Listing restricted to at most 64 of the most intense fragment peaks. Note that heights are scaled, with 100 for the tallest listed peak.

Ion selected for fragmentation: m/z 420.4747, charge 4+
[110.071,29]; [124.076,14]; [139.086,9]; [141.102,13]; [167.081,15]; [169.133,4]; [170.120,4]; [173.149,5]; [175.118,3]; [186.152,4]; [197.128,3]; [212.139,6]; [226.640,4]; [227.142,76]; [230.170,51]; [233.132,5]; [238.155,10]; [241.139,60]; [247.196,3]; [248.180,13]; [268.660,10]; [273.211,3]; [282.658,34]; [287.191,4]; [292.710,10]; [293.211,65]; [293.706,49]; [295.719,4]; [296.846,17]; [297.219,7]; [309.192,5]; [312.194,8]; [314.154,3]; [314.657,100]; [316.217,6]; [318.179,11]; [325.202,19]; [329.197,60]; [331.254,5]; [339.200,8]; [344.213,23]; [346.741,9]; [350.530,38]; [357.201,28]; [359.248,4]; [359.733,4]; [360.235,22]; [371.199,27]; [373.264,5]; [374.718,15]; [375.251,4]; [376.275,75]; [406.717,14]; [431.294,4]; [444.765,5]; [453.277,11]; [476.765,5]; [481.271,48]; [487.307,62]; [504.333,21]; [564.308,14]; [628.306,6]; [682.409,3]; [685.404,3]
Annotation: 110.071 immonium H, 230.170 whole tag, 241.139 b3^2, 287.191 b1, 314.657 b4^2, 316.217 a2, 344.213 b2, 359.248 y1-NH3, 371.199 b5^2, 376.275 y1, 406.717 b6^2, 453.277 a3, 481.271 b3, 487.307 y2-NH3, 504.333 y2, 564.308 b4-CH4SO, 628.306 b4
Proposed peptides:
1. (+229.16)-GGHM(+15.99)IAVS(+79.97)PQK(+229.16) (firm, 99%)
Theoretical neutral mass: 1677.8679 Da
Backbone bonds with an ion: 8 of 10
Order taken from the database: V7-P9

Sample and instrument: Derived from Homo sapiens. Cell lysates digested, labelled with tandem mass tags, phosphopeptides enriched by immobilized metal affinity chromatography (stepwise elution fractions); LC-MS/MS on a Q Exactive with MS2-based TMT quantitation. The protein sample was treated with trypsin for digestion. The experiment used Q Exactive as its mass spectrometer.